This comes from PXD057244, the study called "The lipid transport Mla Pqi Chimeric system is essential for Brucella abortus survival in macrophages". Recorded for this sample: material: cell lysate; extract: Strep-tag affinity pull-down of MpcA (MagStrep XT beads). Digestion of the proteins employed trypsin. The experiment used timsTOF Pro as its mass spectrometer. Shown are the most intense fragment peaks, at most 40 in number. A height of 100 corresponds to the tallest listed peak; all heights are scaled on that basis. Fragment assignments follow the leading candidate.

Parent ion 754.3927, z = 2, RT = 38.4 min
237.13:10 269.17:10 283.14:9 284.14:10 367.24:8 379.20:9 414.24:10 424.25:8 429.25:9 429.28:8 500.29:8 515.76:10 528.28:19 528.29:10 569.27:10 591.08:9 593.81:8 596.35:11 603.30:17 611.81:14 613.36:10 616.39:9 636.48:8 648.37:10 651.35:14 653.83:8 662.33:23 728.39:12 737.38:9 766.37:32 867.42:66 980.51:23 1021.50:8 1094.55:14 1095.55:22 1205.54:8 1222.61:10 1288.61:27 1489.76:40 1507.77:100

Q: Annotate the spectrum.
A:
m/z 414.24: b4
m/z 528.28: b5
m/z 603.30: y10-NH3++
m/z 611.81: y10++
m/z 651.35: y5
m/z 653.83: y11-NH3++
m/z 662.33: y11++
m/z 766.37: y6
m/z 867.42: y7
m/z 980.51: y8
m/z 1094.55: y9
m/z 1222.61: y10
m/z 1507.77: p

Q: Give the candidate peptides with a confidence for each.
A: LATQNLTDFESLR (confidence 99%)